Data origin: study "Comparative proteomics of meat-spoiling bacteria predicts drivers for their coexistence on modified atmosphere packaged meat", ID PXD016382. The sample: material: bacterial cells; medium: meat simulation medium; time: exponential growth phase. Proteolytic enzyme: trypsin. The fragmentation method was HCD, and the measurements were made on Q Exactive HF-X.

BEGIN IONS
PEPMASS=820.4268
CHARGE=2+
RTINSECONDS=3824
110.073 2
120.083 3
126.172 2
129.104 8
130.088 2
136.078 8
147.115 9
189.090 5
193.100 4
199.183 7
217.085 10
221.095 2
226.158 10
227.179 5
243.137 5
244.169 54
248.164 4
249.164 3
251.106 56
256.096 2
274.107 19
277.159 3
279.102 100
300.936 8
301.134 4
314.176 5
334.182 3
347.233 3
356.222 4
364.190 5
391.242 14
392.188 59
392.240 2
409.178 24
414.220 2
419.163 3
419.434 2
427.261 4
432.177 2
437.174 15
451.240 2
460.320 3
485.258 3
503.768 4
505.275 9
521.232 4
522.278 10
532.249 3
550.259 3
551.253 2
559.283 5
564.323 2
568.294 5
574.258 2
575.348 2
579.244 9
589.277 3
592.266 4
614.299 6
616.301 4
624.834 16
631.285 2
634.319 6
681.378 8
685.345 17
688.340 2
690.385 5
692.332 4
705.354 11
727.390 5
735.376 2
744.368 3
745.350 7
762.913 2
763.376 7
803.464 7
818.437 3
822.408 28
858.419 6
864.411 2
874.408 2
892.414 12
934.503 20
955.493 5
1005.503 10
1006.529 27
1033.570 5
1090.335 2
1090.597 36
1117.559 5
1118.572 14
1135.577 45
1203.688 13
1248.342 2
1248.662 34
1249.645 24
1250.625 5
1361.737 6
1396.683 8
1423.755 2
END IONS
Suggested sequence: DYIIEAIHYMFPK
P(correct): 99%
Elemental formula: C79H114N16O20S | Calculated monoisotopic mass: 1638.8116 Da | Intensity explained: 67% | Order taken from the database: none
Peak annotations: 147.115 -> y1; 244.169 -> y2; 391.242 -> y3; 522.278 -> y4; 685.345 -> y5; 822.408 -> y6; 1006.529 -> y8; 503.768 -> y8++; 1135.577 -> y9; 568.294 -> y9++; 1248.662 -> y10; 624.834 -> y10++; 1361.737 -> y11; 681.378 -> y11++; 762.913 -> y12++; 279.102 -> b2; 392.188 -> b3; 505.275 -> b4; 634.319 -> b5; 705.354 -> b6; 818.437 -> b7; 955.493 -> b8; 1118.572 -> b9; 1396.683 -> b11; 129.104 -> y1-H2O; 130.088 -> y1-NH3; 226.158 -> y2-H2O; 1117.559 -> y9-H2O; 559.283 -> y9-H2O++; 616.301 -> b5-H2O; 251.106 -> a2; 364.190 -> a3; 199.183 -> internal II-CO; 227.179 -> internal II; 243.137 -> internal IE; 249.164 -> internal YI-CO; 277.159 -> internal YI; 301.134 -> internal HY; 314.176 -> internal IEA; 356.222 -> internal IIE; 414.220 -> internal IHY; 427.261 -> internal IIEA; 432.177 -> internal HYM; 451.240 -> internal EAIH; 485.258 -> internal AIHY; 579.244 -> internal HYMF; 110.073 -> Imm-H; 120.083 -> Imm-F; 136.078 -> Imm-Y